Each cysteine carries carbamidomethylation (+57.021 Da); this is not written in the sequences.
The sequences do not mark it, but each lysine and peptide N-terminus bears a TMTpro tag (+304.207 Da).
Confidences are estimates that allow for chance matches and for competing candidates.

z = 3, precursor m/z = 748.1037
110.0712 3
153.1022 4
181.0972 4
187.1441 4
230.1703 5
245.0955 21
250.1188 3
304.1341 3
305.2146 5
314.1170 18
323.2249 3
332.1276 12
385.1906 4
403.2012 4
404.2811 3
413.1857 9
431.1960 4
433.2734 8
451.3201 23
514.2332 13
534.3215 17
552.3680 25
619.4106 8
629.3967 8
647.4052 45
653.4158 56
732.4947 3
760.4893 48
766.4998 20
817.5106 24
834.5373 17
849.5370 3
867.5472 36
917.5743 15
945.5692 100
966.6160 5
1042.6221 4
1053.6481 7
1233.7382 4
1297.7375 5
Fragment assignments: 451.3201 -> y1+ +K, 552.3680 -> y2+ +T, 653.4158 -> y3+ +T, 766.4998 -> y4+ +I, 867.5472 -> y5+ +T, 966.6160 -> y6+ +V, 1053.6481 -> y7+ +S, 1297.7375 -> y9+ +PM[Oxidation], 433.2734 -> b1+ +Q, 534.3215 -> b2+ +T, 647.4052 -> b3+ +I, 760.4893 -> b4+ +I, 817.5106 -> b5+ +G, 945.5692 -> b6+ +Q, 1042.6221 -> b7+ +P, 849.5370 -> y5-H2O+, 1233.7382 -> y9-CH4SO+, 629.3967 -> b3-H2O+, 619.4106 -> a3+, 732.4947 -> a4+, 917.5743 -> a6+, 245.0955 -> int. PM[Oxidation], 314.1170 -> int. PM[Oxidation]S-H2O, 332.1276 -> int. PM[Oxidation]S, 431.1960 -> int. PM[Oxidation]SV, 305.2146 -> whole tag
Ranked matches:
  QTIIGQPM[Oxidation]SVTITTK (confidence 99%)
Monoisotopic mass: 2241.2900 Da | Share of listed intensity explained: 87% | Cleavages seen: 14 of 14 | Protein: Tripartite motif-containing protein 2 (Trim2, D3ZQG6) | Neutral mass: 2241.289 Da | Residues whose order the peaks leave open: none

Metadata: Material from Rattus norvegicus was analysed. Conditions of this sample: material: hippocampus; time: young adult (8 weeks old at start); tmt mix: ethanol gavage and water gavage rats; fraction: 11. Proteins were proteolysed with trypsin. The mass spectrometer was Q Exactive HF.